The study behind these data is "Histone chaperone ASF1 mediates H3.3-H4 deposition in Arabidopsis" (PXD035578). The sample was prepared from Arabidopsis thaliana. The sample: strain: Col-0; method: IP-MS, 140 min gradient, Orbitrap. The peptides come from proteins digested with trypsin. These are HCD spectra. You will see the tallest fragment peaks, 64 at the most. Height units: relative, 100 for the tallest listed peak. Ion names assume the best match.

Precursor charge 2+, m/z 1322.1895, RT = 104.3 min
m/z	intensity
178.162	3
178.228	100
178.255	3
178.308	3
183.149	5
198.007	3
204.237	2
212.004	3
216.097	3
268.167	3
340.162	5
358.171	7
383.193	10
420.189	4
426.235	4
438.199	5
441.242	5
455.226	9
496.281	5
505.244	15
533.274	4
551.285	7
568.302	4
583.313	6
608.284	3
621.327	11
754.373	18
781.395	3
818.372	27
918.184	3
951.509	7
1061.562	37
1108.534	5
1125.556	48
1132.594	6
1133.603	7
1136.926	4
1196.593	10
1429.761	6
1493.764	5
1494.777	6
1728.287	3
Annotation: {"1125.556": "y10", "1061.562": "y10-CH4SO", "818.372": "y7", "754.373": "y7-CH4SO", "505.244": "y4", "621.327": "PPIPSE internal", "1196.593": "y11", "383.193": "PVAD internal", "455.226": "b5", "1133.603": "b12-H2O iso1", "358.171": "b4", "551.285": "b6-NH3", "1429.761": "b15-H2O", "1494.777": "y14 iso1", "1132.594": "b12-H2O", "340.162": "b4-H2O", "1493.764": "y14", "1108.534": "y10-NH3", "438.199": "b5-NH3", "441.242": "y4-CH4SO", "568.302": "b6", "426.235": "TNPI internal", "268.167": "PVA internal"}
Suggested sequence: AATNPIPVADISPTVAPPIPSEPM[+15.9949]NK (confidence 90%)
Modified residues: oxidation on M24; Molecular formula: C117H191N29O38S; Calculated monoisotopic mass: 2642.3626 Da; Share of listed intensity explained: 61%; Backbone bonds with an ion: 8 of 25; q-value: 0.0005; Stretches of unproven order: A1-N4, P7-S12, P13-V15, P17-I19, P20-E22, P23-K26